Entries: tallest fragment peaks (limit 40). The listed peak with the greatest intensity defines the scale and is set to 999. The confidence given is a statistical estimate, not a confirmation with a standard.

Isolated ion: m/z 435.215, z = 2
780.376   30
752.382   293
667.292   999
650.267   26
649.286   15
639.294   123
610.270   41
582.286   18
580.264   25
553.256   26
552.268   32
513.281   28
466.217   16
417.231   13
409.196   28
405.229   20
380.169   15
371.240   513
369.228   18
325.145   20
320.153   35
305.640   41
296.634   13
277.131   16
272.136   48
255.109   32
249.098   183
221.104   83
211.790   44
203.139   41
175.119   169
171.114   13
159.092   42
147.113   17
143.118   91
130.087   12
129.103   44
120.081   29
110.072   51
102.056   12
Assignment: DRHGSGGIA
Posterior probability: 99%
Runners-up: none
Modifications: none | Elemental formula: C34H56N14O13 | Monoisotopic mass: 868.4151 Da | Matched intensity: 58% | Measured neutral mass: 868.415 Da | Order not fixed by the main ion series: D1-R2
Matched peaks:
| m/z | ion |
|---|---|
| 110.072 | imm(H) |
| 143.118 | internal GI-CO |
| 171.114 | internal GI |
| 203.139 | y(2) |
| 255.109 | b(2)-NH3 |
| 272.136 | b(2) |
| 277.131 | b(5) 2+ |
| 296.634 | b(6)-H2O 2+ |
| 305.640 | b(6) 2+ |
| 325.145 | b(7)-H2O 2+ |
| 409.196 | b(3) |
| 466.217 | b(4) |
| 610.270 | b(6) |
| 639.294 | a(7) |
| 649.286 | b(7)-H2O |
| 650.267 | b(7)-NH3 |
| 667.292 | b(7) |
| 752.382 | a(8) |
| 780.376 | b(8) |

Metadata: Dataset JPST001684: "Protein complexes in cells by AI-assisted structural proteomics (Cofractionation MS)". The biological material was derived from Bacillus subtilis subsp. subtilis str. 168. Conditions of this sample: strain: 168. Digest: trypsin. The mass spectrometer used for acquisition was Q Exactive.